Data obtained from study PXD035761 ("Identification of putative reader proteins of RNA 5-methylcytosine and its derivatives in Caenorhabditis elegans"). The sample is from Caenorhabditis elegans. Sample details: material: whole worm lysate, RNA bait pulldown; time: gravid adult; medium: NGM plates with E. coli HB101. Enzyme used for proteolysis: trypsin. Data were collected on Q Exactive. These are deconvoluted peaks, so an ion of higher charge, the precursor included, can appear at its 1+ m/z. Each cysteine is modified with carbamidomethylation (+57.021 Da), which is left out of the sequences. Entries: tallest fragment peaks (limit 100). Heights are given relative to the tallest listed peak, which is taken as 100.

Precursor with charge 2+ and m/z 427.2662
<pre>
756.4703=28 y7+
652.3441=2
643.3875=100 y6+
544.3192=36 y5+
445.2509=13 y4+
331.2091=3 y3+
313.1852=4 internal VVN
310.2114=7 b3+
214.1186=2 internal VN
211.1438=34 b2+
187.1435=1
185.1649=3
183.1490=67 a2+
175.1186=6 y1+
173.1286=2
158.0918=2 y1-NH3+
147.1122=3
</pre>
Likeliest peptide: PIVVNVGR (99%)
Elemental formula: C38H68N12O10
Calculated monoisotopic mass: 852.5181 Da
Error: -0.3 ppm
Taxon: Caenorhabditis elegans
Precursor neutral mass: 852.518 Da